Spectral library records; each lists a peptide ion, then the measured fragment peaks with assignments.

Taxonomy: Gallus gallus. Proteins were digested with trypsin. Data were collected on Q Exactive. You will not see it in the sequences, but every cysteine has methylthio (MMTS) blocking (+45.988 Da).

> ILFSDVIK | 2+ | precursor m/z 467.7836
101.0710|42
102.0552|81
104.0535|110
110.0716|340
116.0710|66
120.0811|1000 (imm. F)
129.0987|563
130.0838|345 (y1-NH3)
136.0760|452
141.0800|108
143.1178|56
147.1131|579 (y1)
159.0990|161
171.1125|73
173.1290|71
175.1091|225
177.1021|63
183.1421|292
185.1646|41
187.1006|151
191.1184|52
195.0872|109
197.1290|419
199.1807|909 (a2)
201.1217|182
204.1299|177
205.0584|91
207.1116|70
209.1017|54
211.1440|92
215.1363|665
219.1130|39
225.1229|123
227.1751|162 (b2)
233.1639|153
235.1066|71
237.1234|86
243.1341|160
260.1962|588 (y2)
270.1460|66
283.1458|44
302.1341|173 (internal SDV)
304.1297|278
319.1604|162
322.1409|185
324.1482|41
332.1248|89 (internal FSD-H2O)
350.1348|412 (internal FSD)
359.2672|75 (y3)
389.2182|46
407.2684|74
417.2145|95
421.2105|202
435.2213|87
449.2038|252 (internal FSDV)
463.2200|102 (internal LFSD)
474.2919|83 (y4)
484.3271|78
494.2982|239
534.2791|130
548.1741|209
561.3234|151 (y5)
581.3306|939
657.2451|106
694.4133|482
708.3918|566 (y6)
821.4783|270 (y7)
Confidence: very high, 99%

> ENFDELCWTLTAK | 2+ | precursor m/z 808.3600
101.0706|276
102.0537|205 (a1)
104.0533|58
110.0717|374
115.0870|54
120.0812|1000 (imm. F)
129.0953|414
130.0762|340
133.0606|33
136.0759|550
143.1182|97
147.1128|323 (y1)
156.0774|52
159.0950|328
169.1336|244
171.0984|145
173.1292|180
175.1192|505
181.0609|93
183.1492|177
185.1315|235
187.1168|232
189.0860|53
195.0881|71
197.1283|295
199.1174|316
201.1126|270
203.1228|42
205.0969|63
211.1362|167
215.1373|237
218.1501|99 (y2)
221.0935|149
226.0836|289 (b2-H2O)
227.1125|143
229.1175|72
231.0969|65
235.1283|97
240.0983|70
244.0973|495 (b2)
247.1077|71
249.1439|96
252.1092|57
255.1486|36
258.1253|75
263.1109|232
266.1261|51
268.1656|69
271.1761|37
274.1177|81
284.1750|112
289.1330|44
292.1325|45
298.1774|60
300.1552|39
306.1563|44
310.2060|180
319.1902|185
329.1831|123
332.1986|42
339.1768|109
342.2030|47
349.1671|42
355.1232|109
362.1355|101
367.2002|128
373.1477|88 (b3-H2O)
384.2020|53
390.3243|38
392.1440|71 (internal FDE)
397.2074|38
409.2813|39
419.2446|236
425.1529|103
432.2755|140 (y4)
460.2867|70
464.2019|55
488.1747|110 (b4-H2O)
495.2298|80
501.1937|66
532.2803|179
687.3008|169
694.3343|123
717.3878|106
742.7875|144
745.3053|114
751.2814|99
757.3986|114
800.3513|175
868.3981|393 (y7)
981.4670|179
993.5002|138
1034.4891|199
1095.4908|149
1110.5262|195 (y9)
1122.5377|286
1134.5885|117
1225.5590|169 (y10)
1246.6367|163
1250.5920|183
Confidence: very high, 99%

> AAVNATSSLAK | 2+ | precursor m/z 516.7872
101.0823|163
104.0533|51
110.0717|946
112.0851|113
114.0553|166
115.0856|331 (a2)
116.0702|92
120.0812|167
127.0864|29
129.1018|918 (y1-H2O)
130.0859|392 (y1-NH3)
133.0609|40
136.0760|207
138.0665|41
141.0849|139
143.0917|442
147.1129|590 (y1)
156.0903|104
159.1001|177
169.1101|205
171.1016|129
173.1187|115
175.1177|1000
181.1036|43
183.1385|86
185.1274|398
187.1162|308
197.1227|169
201.1177|139
203.0987|111
207.0940|83
209.1114|70
216.1251|131
218.1500|152 (y2)
226.1426|249
229.1043|153
234.1440|512
240.1219|91
242.1493|157 (b3)
244.1620|727
252.1227|188
255.1461|51
258.1386|240
260.1997|70
266.1746|43
270.1476|354
271.1781|157
276.1572|65
285.1431|95
288.1974|484
296.1523|65
300.1554|39
315.1832|63
316.6746|137
323.1608|59
329.1592|49
333.2102|279
344.1741|62
371.2157|101
401.2777|279
404.2520|87
409.2150|77 (b5-H2O)
418.2675|63 (y4)
459.2308|82
505.2985|163 (y5)
520.2527|63
535.2839|60
587.2338|88
606.3455|317 (y6)
630.2847|41
632.3365|627
656.2569|64
674.2640|100
677.3839|290 (y7)
687.3926|54
759.3482|48
774.3951|107 (y8-NH3)
778.4156|133
791.4249|508 (y8)
802.4189|89
831.4650|75
846.4605|74
890.4964|98 (y9)
892.4660|237
903.4387|64
917.4556|52
Confidence: very high, 99%

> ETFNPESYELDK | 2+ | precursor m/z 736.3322
102.0538|103 (a1)
104.0534|62
110.0713|161
112.0870|35
120.0811|1000 (imm. F)
126.0552|23
127.0655|27
129.0975|300
130.0780|105
136.0757|113 (imm. Y)
140.0718|72
143.1177|47
147.1093|239
155.0818|20
158.0820|73
167.0852|61
169.1138|50
173.1242|144
175.1152|237
178.0611|27
183.1365|52
185.1057|172
187.0880|54
195.0901|162
197.1293|47
199.1416|211
201.1230|59
203.1033|104 (a2)
213.0924|321
217.0945|100
221.1282|62
227.1510|236
231.0972|138 (b2)
234.1285|80
240.1087|64
244.1543|119
249.1224|48
252.1051|85
258.1085|48
260.1627|39
262.1237|251
272.1516|55
274.1873|62
276.1311|45
278.1440|78
283.1269|75
296.1234|25
308.1694|28
314.1389|51
322.1875|297
326.1677|29
337.1946|28
342.1411|56
347.1351|26
360.1546|118 (b3-H2O)
365.1917|40
371.1900|29
375.2228|95 (y3)
380.1451|50 (internal ESY)
401.1759|38
426.2334|40
429.1766|167
454.2994|44
490.7324|227 (y8++)
504.2687|94 (y4)
524.2009|55
557.7957|60
566.8018|497
606.2395|79 (internal PESYE)
635.8247|67
648.4088|169
667.3292|83 (y5)
718.3577|103
727.8207|190 (precursor-NH3++)
754.3648|214 (y6)
830.4242|61
834.3433|81
851.4550|46
859.4062|60
865.3834|61 (y7-H2O)
883.4013|99 (y7)
889.4397|48
933.4864|65
962.4396|76 (y8-H2O)
965.4459|61
978.4849|81
980.4565|887 (y8)
1035.5511|90
1064.5211|68
1071.4846|66
1094.5021|160 (y9)
1132.6062|161
1228.6448|57
1241.5458|73
Confidence: very high, 99%